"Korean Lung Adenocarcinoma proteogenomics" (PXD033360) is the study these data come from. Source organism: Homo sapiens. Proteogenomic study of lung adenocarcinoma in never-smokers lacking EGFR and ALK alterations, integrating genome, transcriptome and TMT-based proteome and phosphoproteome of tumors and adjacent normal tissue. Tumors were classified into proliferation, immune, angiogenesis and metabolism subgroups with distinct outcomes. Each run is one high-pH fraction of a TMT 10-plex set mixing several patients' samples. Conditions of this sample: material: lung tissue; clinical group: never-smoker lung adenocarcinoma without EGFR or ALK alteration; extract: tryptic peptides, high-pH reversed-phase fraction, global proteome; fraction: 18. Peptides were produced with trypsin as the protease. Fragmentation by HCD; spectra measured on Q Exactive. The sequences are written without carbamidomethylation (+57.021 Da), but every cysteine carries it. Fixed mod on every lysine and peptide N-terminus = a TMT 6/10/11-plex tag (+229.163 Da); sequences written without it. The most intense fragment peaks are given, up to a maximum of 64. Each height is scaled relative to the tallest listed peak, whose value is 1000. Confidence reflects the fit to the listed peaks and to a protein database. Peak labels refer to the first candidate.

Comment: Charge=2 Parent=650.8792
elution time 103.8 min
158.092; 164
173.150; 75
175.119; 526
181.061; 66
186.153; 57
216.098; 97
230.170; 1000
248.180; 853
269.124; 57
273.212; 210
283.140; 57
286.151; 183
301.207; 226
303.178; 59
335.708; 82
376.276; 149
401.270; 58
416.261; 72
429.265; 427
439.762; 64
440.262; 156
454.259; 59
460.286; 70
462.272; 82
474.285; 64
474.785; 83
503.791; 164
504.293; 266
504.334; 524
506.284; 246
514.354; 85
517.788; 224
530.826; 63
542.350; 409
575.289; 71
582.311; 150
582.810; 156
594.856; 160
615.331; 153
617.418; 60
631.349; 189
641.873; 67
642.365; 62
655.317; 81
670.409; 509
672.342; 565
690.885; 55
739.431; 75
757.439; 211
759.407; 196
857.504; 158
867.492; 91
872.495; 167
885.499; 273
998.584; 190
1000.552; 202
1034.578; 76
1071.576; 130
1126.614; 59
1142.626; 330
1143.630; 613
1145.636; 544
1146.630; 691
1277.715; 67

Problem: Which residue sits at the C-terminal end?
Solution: R (arginine).

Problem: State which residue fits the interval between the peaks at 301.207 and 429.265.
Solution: Peak-to-peak difference 128.058; matches glutamine (Q), residue mass 128.059.

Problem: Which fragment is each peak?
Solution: 175.119 y_1 | 303.178 y_2 | 416.261 y_3 | 631.349 y_5 | 759.407 y_6 | 872.495 y_7 | 1000.552 y_8 | 301.207 b_1 | 429.265 b_2 | 542.350 b_3 | 670.409 b_4 | 757.439 b_5 | 885.499 b_6 | 998.584 b_7 | 158.092 y_1-NH3 | 286.151 y_2-NH3 | 739.431 b_5-H2O | 867.492 b_6-H2O | 273.212 a_1 | 401.270 a_2 | 514.354 a_3 | 857.504 a_6 | 641.873 precursor-H2O++ | 642.365 precursor-NH3++ | 230.170 whole tag

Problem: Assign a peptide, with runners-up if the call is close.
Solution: AQLQSQLQR [99%]

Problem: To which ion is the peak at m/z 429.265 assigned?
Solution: The peak at m/z 429.265 comes from b_2, that is, the first 2 residues (AQ), charge 1+.

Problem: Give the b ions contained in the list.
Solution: b1, b2, b3, b4, b5, b6 and b7.

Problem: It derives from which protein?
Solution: Rootletin (CROCC, Q5TZA2), residues 1014 to 1022.